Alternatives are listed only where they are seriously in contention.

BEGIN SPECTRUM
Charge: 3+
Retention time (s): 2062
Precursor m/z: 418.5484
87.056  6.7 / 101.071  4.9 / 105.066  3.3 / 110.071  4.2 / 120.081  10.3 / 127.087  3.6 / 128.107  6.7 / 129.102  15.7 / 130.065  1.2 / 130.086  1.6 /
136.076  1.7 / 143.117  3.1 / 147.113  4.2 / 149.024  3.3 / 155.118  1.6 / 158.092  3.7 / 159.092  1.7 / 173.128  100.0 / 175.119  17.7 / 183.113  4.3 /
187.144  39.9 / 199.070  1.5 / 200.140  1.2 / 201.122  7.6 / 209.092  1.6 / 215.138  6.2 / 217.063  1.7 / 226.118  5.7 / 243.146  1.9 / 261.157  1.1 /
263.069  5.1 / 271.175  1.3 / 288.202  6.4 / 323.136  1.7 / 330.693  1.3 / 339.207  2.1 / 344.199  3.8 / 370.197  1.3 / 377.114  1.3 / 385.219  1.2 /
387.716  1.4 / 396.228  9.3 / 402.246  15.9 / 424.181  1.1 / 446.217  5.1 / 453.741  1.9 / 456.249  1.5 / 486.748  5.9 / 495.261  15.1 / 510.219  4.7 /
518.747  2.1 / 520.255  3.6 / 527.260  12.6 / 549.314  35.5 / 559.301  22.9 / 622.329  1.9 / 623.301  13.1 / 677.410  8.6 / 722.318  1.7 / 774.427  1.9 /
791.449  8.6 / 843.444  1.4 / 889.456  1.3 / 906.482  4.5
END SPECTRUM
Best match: SIM[Oxidation]DNKFNIR, 99%
PTMs: oxidation on M3
Chemical formula: C53H88N16O17S
Precursor error: -0.0 ppm
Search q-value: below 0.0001
Source protein: Tr-type G domain-containing protein (DPMN_107685, A0A9D4K7C8)
Precursor neutral mass: 1252.623 Da
Order taken from the database: S1-I2
Peaks accounted for:
175.119,y1
288.202,y2
402.246,y3
549.314,y4
677.410,y5
339.207,y5^2
791.449,y6
396.228,y6^2
906.482,y7
453.741,y7^2
527.260,y8^2
201.122,b2
158.092,y1-NH3
271.175,y2-NH3
385.219,y3-NH3
330.693,y5-NH3^2
774.427,y6-NH3
387.716,y6-NH3^2
889.456,y7-NH3
495.261,y8-CH4SO^2
518.747,y8-NH3^2
183.113,b2-H2O
173.128,a2
243.146,internal-NK
263.069,internal-M[Oxidation]D
377.114,internal-M[Oxidation]DN
87.056,immonium N
120.081,immonium F

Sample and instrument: Material from Dreissena polymorpha was analysed. Proteins run briefly into SDS-PAGE, excised as a single band, trypsin digested; peptides analysed by LC-MS/MS on a Q Exactive HF. Protease for the digest: trypsin.